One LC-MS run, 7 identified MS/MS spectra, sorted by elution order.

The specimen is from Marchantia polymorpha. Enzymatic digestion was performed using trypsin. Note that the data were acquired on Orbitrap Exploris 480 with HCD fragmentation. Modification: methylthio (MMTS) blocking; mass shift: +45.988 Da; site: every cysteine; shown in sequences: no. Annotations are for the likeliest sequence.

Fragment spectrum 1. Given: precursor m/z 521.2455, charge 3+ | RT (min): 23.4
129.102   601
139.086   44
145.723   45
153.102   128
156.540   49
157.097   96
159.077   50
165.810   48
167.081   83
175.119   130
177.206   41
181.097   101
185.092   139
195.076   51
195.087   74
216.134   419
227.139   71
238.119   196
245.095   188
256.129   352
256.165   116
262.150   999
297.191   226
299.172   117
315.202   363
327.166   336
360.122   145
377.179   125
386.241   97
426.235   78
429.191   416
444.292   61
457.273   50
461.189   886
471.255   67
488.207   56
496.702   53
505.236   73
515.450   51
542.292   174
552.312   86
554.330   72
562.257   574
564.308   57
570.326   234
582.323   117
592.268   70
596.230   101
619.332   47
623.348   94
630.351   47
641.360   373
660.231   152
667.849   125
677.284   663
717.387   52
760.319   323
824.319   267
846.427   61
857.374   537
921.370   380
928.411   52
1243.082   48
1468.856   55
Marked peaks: y2 at 262.150; y8++ at 461.189; y6 at 677.284; y5 at 562.257; y8-CH4SO at 857.374; b2 at 216.134; y8-CH4SO++ at 429.191; y8 at 921.370; b7 at 641.360; b3 at 315.202; internal PSA at 256.129; internal PSAA at 327.166; y7-CH4SO at 760.319; y7 at 824.319; b6 at 570.326; b3-H2O at 297.191; internal PSA-H2O at 238.119; internal PM[+15.9949] at 245.095; internal PM[+15.9949]DGQD at 660.231; internal PM[+15.9949]D at 360.122; internal PS at 185.092; y1 at 175.119; y3 at 377.179; internal PS-CO at 157.097; b7-H2O at 623.348; b6-H2O at 552.312; internal PS-H2O at 167.081; y4 at 505.236; y4-NH3 at 488.207; y9-CH4SO at 928.411; internal SA at 159.077
Suggested sequence: SKVPSAAPM[+15.9949]DGQDSR, probability 99%
Intensity explained: 75%
Bond coverage: 11 of 14
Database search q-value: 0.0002
Observed mass: 1560.715 Da

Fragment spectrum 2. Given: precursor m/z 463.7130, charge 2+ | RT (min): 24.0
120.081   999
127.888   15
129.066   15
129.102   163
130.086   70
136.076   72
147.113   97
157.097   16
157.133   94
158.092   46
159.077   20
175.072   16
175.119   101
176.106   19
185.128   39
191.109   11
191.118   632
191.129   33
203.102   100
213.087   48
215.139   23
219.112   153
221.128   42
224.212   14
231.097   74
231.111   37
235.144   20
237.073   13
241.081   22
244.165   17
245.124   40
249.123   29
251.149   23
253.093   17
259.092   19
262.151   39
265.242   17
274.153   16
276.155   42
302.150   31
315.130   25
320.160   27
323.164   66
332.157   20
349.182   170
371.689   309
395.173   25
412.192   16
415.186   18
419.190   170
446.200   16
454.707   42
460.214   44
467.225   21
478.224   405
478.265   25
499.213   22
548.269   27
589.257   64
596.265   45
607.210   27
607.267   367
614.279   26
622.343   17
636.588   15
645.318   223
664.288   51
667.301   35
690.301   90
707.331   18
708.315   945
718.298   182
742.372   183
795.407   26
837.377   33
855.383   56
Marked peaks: Imm-F at 120.081; y6 at 708.315; a2 at 191.118; y4 at 478.224; y5 at 607.267; y3 at 349.182; y7-H2O++ at 419.190; b2 at 219.112; y1 at 175.119; internal TE-CO at 203.102; y6-H2O at 690.301; internal TE at 231.097; y5-H2O at 589.257; y7 at 855.383; internal TE-H2O at 213.087; y1-NH3 at 158.092; y4-H2O at 460.214; precursor-H2O++ at 454.707; internal FT-CO at 221.128; y2-NH3 at 245.124; y2 at 262.151; internal FT-H2O at 231.111; y7-H2O at 837.377; b3-H2O at 302.150; internal FT at 249.123; b3 at 320.160; internal EE-H2O at 241.081; y3-NH3 at 332.157; internal EE at 259.092; internal SS at 175.072
Suggested sequence: AFTEESSR, probability 99%
Intensity explained: 68%
Bond coverage: 7 of 7
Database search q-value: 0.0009
Observed mass: 925.411 Da

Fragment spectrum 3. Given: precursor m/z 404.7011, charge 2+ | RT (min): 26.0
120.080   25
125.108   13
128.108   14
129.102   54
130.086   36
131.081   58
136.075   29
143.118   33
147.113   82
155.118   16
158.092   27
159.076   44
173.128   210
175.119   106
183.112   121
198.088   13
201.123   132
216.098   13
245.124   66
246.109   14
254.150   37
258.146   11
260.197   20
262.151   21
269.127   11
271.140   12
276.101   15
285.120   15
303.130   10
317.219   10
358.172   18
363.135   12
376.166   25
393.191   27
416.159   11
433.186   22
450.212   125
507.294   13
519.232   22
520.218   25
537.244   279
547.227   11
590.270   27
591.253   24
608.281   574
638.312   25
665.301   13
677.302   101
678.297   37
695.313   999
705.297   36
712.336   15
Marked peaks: y7 at 695.313; y6 at 608.281; y5 at 537.244; a2 at 173.128; b2 at 201.123; y4 at 450.212; b2-H2O at 183.112; y1 at 175.119; y7-H2O at 677.302; y2-NH3 at 245.124; internal SA-CO at 131.081; internal SA at 159.076; b3-H2O at 254.150; y6-H2O at 590.270; y1-NH3 at 158.092; y3 at 393.191; y3-NH3 at 376.166; y5-NH3 at 520.218; y6-NH3 at 591.253; y5-H2O at 519.232; y4-NH3 at 433.186; y2 at 262.151; internal SGM at 276.101; internal SAS at 246.109; internal ASG at 216.098; internal ASG-H2O at 198.088; internal SGMS at 363.135; y5++ at 269.127; internal SASG at 303.130
Suggested sequence: ISASGMSR, probability 99%
Intensity explained: 85%
Bond coverage: 7 of 7
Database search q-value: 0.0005
Observed mass: 807.388 Da

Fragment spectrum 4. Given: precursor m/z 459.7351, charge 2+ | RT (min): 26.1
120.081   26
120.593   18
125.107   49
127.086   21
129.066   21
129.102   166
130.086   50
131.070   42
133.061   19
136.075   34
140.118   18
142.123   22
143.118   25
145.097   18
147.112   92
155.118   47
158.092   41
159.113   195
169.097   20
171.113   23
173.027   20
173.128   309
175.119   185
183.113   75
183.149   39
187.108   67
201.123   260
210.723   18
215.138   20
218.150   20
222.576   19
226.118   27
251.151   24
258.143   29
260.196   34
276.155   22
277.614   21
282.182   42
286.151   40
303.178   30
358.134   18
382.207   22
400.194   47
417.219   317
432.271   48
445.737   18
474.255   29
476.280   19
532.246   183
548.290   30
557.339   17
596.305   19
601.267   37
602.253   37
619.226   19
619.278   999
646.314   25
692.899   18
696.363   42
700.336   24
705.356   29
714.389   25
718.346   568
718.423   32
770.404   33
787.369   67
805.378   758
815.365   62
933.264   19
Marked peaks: y5 at 619.278; y7 at 805.378; y6 at 718.346; y3 at 417.219; a2 at 173.128; b2 at 201.123; internal SV-CO at 159.113; y1 at 175.119; y4 at 532.246; b2-H2O at 183.113; internal SV at 187.108; y7-H2O at 787.369; y3-NH3 at 400.194; b3-H2O at 282.182; y1-NH3 at 158.092; y2-NH3 at 286.151; y5-NH3 at 602.253; y5-H2O at 601.267; y2 at 303.178; y6-H2O at 700.336; internal SV-H2O at 169.097; internal DNQ at 358.134
Suggested sequence: LSVSDNQR, probability 99%
Intensity explained: 74%
Bond coverage: 7 of 7
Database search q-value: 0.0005
Observed mass: 917.456 Da

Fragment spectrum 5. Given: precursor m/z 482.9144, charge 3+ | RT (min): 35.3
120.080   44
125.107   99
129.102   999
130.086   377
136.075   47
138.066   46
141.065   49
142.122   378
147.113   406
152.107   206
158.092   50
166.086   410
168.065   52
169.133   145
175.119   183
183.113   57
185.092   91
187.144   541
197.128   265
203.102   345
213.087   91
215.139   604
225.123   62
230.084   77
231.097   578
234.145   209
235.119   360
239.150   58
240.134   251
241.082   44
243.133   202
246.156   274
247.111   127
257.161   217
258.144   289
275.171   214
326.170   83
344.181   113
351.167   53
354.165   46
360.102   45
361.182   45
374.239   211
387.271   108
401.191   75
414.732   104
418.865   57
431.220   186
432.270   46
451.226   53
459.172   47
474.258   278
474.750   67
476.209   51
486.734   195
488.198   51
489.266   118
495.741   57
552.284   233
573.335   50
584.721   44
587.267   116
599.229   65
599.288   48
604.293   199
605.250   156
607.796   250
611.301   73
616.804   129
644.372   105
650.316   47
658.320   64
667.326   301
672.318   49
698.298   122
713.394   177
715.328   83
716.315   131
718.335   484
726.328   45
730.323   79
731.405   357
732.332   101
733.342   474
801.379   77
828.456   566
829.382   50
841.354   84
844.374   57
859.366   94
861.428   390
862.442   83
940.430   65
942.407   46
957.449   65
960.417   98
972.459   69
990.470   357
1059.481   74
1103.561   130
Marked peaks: y1-H2O at 129.102; b2 at 215.139; a2 at 187.144; y6 at 733.342; y1 at 147.113; y7 at 861.428; y1-NH3 at 130.086; y8 at 990.470; y11++ at 667.326; y2-NH3 at 258.144; b2-H2O at 197.128; y10-H2O++ at 607.796; y9++ at 552.284; y2-H2O at 257.161; y2 at 275.171; y3 at 374.239; y5 at 604.293; y8-H2O++ at 486.734; y7++ at 431.220; y6-NH3 at 716.315; y9 at 1103.561; y10++ at 616.804; y4 at 489.266; y5-NH3 at 587.267; b3 at 344.181; y6-H2O at 715.328; b3-H2O at 326.170; y8-H2O at 972.459; y11-H2O++ at 658.320; y8++ at 495.741; internal KEDD at 488.198; internal EDDV at 459.172; internal EDD at 360.102
Suggested sequence: LTELEKEDDVQK, probability 99%
Intensity explained: 47%
Bond coverage: 11 of 11
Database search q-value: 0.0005
Observed mass: 1445.721 Da

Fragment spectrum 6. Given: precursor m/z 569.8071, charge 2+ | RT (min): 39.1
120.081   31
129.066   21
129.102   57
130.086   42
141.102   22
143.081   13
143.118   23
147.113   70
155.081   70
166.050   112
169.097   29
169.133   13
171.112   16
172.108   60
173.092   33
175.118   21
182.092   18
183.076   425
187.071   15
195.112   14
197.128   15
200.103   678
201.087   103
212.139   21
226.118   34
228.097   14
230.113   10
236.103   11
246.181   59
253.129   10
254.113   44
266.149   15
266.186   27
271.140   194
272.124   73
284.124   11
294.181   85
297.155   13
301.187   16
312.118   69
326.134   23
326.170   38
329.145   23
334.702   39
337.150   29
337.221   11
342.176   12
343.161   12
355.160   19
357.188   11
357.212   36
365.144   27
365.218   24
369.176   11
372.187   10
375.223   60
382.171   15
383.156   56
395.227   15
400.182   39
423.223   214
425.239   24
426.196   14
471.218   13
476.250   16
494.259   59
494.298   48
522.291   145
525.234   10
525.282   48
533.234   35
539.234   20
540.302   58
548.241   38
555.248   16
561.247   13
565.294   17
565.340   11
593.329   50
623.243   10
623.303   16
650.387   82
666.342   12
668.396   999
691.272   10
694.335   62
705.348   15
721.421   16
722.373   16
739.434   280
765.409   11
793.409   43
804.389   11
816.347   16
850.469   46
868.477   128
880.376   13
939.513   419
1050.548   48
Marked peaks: y6 at 668.396; b2 at 200.103; b2-NH3 at 183.076; y9 at 939.513; y7 at 739.434; internal PPVE at 423.223; b3 at 271.140; internal PPVEV at 522.291; y8 at 868.477; internal AE at 201.087; internal PPV at 294.181; y6-H2O at 650.387; internal AEA at 272.124; y1 at 147.113; a2 at 172.108; y3 at 375.223; y2 at 246.181; y1-H2O at 129.102; b4-NH3 at 383.156; y10-H2O++ at 525.282; y10-NH3 at 1050.548; y8-H2O at 850.469; b3-NH3 at 254.113; y1-NH3 at 130.086; b4 at 400.182; y6++ at 334.702; internal PVE at 326.170; y3-H2O at 357.212; internal AE-CO at 173.092; internal AP at 169.097; internal APPV at 365.218; internal PVEV at 425.239; internal QAE at 329.145; internal AP-CO at 141.102; b2-H2O at 182.092; y7-H2O at 721.421; internal PV at 197.128; b4-H2O at 382.171; internal APP at 266.149; internal PP at 195.112; internal PV-CO at 169.133; b5 at 471.218; internal AEAP at 369.176; a4 at 372.187; b3-H2O at 253.129
Suggested sequence: AQAEAPPVEVK, probability 99%
Intensity explained: 78%
Bond coverage: 7 of 10
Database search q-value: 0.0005
Observed mass: 1137.600 Da

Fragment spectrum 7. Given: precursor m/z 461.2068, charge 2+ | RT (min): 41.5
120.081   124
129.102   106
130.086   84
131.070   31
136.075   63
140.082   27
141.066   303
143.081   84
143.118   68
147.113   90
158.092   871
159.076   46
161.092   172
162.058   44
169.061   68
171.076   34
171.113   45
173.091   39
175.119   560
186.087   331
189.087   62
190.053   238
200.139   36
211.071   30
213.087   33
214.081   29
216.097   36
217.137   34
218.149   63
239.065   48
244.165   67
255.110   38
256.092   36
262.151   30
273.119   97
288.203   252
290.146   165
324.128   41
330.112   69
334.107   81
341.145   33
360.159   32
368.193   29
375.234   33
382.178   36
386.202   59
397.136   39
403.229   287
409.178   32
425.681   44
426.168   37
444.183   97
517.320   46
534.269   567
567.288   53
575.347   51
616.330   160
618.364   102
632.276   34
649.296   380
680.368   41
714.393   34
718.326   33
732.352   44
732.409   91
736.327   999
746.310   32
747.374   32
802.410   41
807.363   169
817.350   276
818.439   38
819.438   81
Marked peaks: y6 at 736.327; a2 at 158.092; y4 at 534.269; y1 at 175.119; y5 at 649.296; b2 at 186.087; internal AS-H2O at 141.066; y3 at 403.229; y7 at 807.363; y2 at 290.146; b3 at 273.119; internal SDM at 334.107; b2-NH3 at 169.061; y3-NH3 at 386.202; internal AS at 159.076; b3-H2O at 255.110; b3-NH3 at 256.092; internal DML at 360.159
Suggested sequence: NASDMLDR, probability 99%
Intensity explained: 58%
Bond coverage: 7 of 7
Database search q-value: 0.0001
Observed mass: 920.399 Da